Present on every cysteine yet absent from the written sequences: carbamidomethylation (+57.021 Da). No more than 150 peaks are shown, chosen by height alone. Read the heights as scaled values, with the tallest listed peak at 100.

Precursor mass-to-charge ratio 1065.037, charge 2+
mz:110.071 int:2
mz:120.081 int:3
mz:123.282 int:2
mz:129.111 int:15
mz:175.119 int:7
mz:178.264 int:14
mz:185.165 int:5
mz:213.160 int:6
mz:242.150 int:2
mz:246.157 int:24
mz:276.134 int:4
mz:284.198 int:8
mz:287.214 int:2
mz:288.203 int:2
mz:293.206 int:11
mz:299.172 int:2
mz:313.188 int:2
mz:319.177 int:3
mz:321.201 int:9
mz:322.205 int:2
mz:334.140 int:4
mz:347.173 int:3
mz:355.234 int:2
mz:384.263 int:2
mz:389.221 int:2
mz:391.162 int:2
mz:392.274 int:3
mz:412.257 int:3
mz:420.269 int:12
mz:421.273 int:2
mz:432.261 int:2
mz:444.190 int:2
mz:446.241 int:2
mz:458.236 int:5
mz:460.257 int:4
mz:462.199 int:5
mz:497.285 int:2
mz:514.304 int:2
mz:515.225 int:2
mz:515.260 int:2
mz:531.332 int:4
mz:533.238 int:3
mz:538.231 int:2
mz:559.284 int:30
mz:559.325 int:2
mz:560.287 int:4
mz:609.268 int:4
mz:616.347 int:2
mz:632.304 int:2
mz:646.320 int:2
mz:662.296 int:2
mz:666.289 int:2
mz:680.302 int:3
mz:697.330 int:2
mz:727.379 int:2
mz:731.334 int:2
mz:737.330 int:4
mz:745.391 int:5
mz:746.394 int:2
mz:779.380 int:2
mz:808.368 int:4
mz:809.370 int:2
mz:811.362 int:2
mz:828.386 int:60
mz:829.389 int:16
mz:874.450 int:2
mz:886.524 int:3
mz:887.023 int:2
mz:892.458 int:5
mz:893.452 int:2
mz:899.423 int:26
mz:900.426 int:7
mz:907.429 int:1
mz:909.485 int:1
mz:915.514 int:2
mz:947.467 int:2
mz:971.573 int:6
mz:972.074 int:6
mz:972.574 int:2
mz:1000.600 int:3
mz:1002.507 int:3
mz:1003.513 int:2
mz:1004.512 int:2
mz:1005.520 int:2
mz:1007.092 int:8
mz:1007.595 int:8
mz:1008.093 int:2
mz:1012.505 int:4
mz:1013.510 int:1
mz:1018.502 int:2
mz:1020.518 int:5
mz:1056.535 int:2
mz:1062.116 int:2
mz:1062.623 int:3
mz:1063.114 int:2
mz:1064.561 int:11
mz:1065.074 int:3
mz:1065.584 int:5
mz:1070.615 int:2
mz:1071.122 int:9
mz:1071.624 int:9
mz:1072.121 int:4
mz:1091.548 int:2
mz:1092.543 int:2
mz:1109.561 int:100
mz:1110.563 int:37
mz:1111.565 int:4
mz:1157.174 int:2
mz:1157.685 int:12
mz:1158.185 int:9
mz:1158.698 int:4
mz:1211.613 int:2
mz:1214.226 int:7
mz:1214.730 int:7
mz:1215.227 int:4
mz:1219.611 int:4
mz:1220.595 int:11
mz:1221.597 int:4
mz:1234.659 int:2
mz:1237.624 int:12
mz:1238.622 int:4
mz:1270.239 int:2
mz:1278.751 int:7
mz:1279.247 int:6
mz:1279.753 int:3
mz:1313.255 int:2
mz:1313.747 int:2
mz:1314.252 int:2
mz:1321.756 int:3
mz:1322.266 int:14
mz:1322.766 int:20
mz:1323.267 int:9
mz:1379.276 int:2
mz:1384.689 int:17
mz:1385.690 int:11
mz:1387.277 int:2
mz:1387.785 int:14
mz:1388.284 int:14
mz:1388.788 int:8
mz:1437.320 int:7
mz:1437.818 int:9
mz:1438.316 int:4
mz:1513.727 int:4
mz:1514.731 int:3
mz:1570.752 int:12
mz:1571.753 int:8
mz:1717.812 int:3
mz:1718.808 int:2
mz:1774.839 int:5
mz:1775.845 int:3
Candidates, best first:
1. LVAAGFGEFQPIAPGDTPDAR | 99%
Modifications: none | Bonds covered: 17 of 20 | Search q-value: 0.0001 | Source protein: Probable outer membrane protein (RHE_CH03512, Q2K4G8) | Residues: 310-330
Annotation: 120.08: immonium F; 175.12: y(1); 185.17: a(2); 213.16: b(2); 242.15: VAA internal; 246.16: y(2); 276.13: FQ internal; 284.20: b(3); 299.17: VAAG internal; 334.14: FGE internal; 347.17: AAGF internal; 355.23: b(4); 384.26: a(5); 391.16: GFGE internal; 412.26: b(5); 458.24: y(4); 462.20: GEFQ internal; 531.33: a(6); 559.28: y(5); 559.33: b(6); 560.29: y(5) iso1; 616.35: b(7); 727.38: b(8)-H2O; 731.33: y(7); 745.39: b(8); 746.39: b(8) iso1; 811.36: y(8)-NH3; 828.39: y(8); 829.39: y(8) iso1; 874.45: b(9)-H2O; 892.46: b(9); 899.42: y(9); 900.43: y(9) iso1; 1002.51: b(10)-H2O; 1003.51: b(10)-H2O iso1; 1004.51: b(10)-H2O iso2; 1005.52: b(10)-H2O iso3; 1012.51: y(10); 1013.51: y(10) iso1; 1020.52: b(10); 1056.54: prec-NH3²⁺; 1091.55: y(11)-H2O; 1092.54: y(11)-NH3; 1109.56: y(11); 1110.56: y(11) iso1; 1111.57: y(11) iso2; 1219.61: y(12)-H2O; 1220.60: y(12)-NH3; 1221.60: y(12)-NH3 iso1; 1237.62: y(12); 1238.62: y(12) iso1; 1384.69: y(13); 1385.69: y(13) iso1; 1513.73: y(14); 1514.73: y(14) iso1; 1570.75: y(15); 1571.75: y(15) iso1; 1717.81: y(16); 1718.81: y(16) iso1; 1774.84: y(17); 1775.85: y(17) iso1

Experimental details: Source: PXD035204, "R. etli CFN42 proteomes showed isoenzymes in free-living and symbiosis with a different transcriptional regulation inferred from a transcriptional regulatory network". The specimen is from Rhizobium etli CFN 42. Conditions of this sample: strain: CFN42; material: free-living cells; setting: free-living culture; time: 6 h growth; medium: minimal medium with ammonium chloride and succinate. Proteins were digested with trypsin. Spectra from LTQ, fragmentation method HCD.